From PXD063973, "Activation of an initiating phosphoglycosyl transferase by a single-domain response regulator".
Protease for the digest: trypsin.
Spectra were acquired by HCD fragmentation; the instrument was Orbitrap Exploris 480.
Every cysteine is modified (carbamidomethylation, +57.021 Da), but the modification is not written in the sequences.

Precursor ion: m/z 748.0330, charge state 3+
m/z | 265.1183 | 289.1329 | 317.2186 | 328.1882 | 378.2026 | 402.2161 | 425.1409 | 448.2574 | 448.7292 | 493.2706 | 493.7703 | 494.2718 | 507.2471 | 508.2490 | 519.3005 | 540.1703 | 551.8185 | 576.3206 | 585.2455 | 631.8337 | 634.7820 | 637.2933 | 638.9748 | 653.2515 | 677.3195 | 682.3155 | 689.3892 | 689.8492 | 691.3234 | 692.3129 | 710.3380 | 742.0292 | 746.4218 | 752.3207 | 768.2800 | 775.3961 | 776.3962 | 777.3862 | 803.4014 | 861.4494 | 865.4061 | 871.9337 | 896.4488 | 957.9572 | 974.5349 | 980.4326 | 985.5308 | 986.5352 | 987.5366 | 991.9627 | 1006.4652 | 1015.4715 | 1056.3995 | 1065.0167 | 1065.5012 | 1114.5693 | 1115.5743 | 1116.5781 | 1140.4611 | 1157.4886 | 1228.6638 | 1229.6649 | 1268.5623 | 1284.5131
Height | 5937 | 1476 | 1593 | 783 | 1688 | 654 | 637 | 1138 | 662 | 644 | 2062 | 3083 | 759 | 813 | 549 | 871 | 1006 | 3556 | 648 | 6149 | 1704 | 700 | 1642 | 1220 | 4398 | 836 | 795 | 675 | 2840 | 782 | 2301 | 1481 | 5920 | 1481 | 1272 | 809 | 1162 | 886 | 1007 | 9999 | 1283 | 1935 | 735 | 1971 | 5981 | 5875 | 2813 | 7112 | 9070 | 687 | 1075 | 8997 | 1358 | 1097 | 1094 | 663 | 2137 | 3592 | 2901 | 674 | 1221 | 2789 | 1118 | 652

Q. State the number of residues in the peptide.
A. Residue count: 21.

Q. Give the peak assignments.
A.
289.1329 int. CK
317.2186 y3
328.1882 b3
402.2161 int. CKI
425.1409 int. DGDH
448.2574 y4
519.3005 y5
551.8185 y11++
576.3206 y6
631.8337 y12++
634.7820 b11++
637.2933 b6
638.9748 y18+++
677.3195 y19+++
682.3155 b12-H2O++
691.3234 b12++
710.3380 y20+++
742.0292 p-H2O+++
746.4218 y8
752.3207 b7
803.4014 y15++
861.4494 y9
865.4061 b8
871.9337 y16++
957.9572 y18++
974.5349 y10
980.4326 b9
991.9627 b19++
1006.4652 y19-H2O++
1015.4715 y19++
1065.0167 y20++
1140.4611 b10
1268.5623 b11

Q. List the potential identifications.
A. {"LVDGDHDIDCKIDGIGAMGLK": 0.99}